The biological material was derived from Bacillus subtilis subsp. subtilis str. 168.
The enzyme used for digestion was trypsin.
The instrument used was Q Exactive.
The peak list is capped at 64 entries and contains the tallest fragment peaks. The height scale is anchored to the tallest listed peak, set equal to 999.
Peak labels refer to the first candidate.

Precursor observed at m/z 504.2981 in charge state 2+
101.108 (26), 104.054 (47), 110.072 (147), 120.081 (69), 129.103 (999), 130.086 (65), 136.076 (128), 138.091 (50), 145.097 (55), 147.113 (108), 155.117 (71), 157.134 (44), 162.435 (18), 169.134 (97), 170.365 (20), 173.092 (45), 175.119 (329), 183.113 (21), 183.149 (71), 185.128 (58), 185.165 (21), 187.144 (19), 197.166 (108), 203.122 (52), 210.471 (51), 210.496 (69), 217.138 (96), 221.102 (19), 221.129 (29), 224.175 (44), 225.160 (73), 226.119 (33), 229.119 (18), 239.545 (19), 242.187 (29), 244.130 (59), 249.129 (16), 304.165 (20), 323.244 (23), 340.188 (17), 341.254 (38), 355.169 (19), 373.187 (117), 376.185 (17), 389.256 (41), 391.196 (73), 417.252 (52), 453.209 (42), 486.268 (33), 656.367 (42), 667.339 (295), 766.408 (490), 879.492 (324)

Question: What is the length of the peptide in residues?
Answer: 8 residues in total.

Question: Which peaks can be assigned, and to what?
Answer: 101.108 -> a1, 136.076 -> immonium Y, 175.119 -> y1, 224.175 -> b2-H2O, 225.160 -> b2-NH3, 242.187 -> b2, 323.244 -> b3-H2O, 341.254 -> b3, 453.209 -> y3, 667.339 -> y5, 766.408 -> y6, 879.492 -> y7

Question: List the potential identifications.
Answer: KLVTLYDR (prob. 0.99)

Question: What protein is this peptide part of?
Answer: Uncharacterized protein YkzF (ykzF, O31697), residues 53 to 60.

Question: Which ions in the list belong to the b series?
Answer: b2 and b3.

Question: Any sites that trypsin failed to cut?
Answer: 1, after K1.